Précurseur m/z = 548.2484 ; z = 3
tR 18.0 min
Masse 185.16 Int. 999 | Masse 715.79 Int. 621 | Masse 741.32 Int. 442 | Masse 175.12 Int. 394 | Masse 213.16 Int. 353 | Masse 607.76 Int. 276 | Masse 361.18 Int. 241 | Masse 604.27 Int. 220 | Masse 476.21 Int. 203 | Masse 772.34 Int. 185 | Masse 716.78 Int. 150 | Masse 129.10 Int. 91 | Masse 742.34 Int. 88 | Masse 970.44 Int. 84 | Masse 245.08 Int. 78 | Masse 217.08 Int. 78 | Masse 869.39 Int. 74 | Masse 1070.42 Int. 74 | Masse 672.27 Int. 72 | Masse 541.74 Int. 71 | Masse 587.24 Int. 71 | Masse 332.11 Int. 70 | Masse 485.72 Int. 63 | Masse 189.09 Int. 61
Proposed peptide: VLSEDETQHQDADR
Confidence in the match: very high, 99%
Modified residues: none
Calculated monoisotopic mass: 1641.7231 Da
Matched intensity: 91%
Source protein: Cytidine and deoxycytidylate deaminase zinc-binding region domain-containing protein (TGGT1_239630, S7W6H2)
Location: 20-33
Organism: Toxoplasma gondii
Neutral mass: 1641.723 Da
Residues the ladder does not order: D5-E6, A12-D13
Fragment matches:
Masse 185.16 Int. 999 <a2> | Masse 715.79 Int. 621 <y12++> | Masse 741.32 Int. 442 <y6> | Masse 175.12 Int. 394 <y1> | Masse 213.16 Int. 353 <b2> | Masse 607.76 Int. 276 <y10++> | Masse 361.18 Int. 241 <y3> | Masse 604.27 Int. 220 <y5> | Masse 476.21 Int. 203 <y4> | Masse 772.34 Int. 185 <y13++> | Masse 716.78 Int. 150 <unknown> | Masse 129.10 Int. 91 <unknown> | Masse 742.34 Int. 88 <unknown> | Masse 970.44 Int. 84 <y8> | Masse 245.08 Int. 78 <int(ED)> | Masse 217.08 Int. 78 <int(SE)> | Masse 869.39 Int. 74 <y7> | Masse 1070.42 Int. 74 <unknown> | Masse 672.27 Int. 72 <y11++> | Masse 541.74 Int. 71 <unknown> | Masse 587.24 Int. 71 <y5-NH3> | Masse 332.11 Int. 70 <int(SED)> | Masse 485.72 Int. 63 <y8++> | Masse 189.09 Int. 61 <int(SE-CO)>

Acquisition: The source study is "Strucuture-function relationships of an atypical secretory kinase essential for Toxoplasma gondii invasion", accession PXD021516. Derived from Toxoplasma gondii GT1. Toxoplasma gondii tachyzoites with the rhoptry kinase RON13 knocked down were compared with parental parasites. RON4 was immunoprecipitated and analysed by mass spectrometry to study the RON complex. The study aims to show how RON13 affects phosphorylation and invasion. The protease used was trypsin. Acquired on Q Exactive Plus.